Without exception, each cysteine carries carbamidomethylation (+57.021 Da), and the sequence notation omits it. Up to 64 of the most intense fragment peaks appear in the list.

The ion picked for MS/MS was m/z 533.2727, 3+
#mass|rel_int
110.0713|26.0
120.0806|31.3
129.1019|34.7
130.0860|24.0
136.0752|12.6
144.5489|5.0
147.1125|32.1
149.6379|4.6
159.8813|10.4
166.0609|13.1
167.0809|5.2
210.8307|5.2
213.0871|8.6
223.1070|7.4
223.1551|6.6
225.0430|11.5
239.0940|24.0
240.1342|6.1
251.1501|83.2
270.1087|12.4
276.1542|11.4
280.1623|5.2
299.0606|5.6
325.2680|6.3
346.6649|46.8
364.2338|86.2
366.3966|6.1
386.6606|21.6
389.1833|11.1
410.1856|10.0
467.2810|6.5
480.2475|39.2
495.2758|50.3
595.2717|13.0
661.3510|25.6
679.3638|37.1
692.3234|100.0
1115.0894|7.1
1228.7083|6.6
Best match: IHIMPSLNPDGFEK
Match confidence: confident
PTMs: none | Molecular formula: C72H112N18O21S | Precursor mass error: -0.5 ppm | Explained intensity: 79% | Backbone bonds with an ion: 9 of 13 | Residues whose order the peaks leave open: I1-H2, P5-S6, L7-N8, G11-F12
What each peak is: 692.32 -> y(6), 364.23 -> b(3), 251.15 -> b(2), 495.28 -> b(4), 346.66 -> y(6)²⁺, 480.25 -> y(4), 679.36 -> b(6), 129.10 -> y(1)-H2O, 147.11 -> y(1), 120.08 -> Imm-F, 110.07 -> Imm-H, 661.35 -> b(6)-H2O, 130.09 -> y(1)-NH3, 595.27 -> y(5), 270.11 -> int(PDG), 276.15 -> y(2), 213.09 -> int(PD), 223.16 -> a(2), 467.28 -> a(4)

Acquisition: Sample from Homo sapiens. The sample: material: cerebrospinal fluid. Digestion: trypsin. Instrument for these spectra: Q Exactive. The peak lists were processed by MaxQuant, which moves fragments of known charge to their 1+ m/z.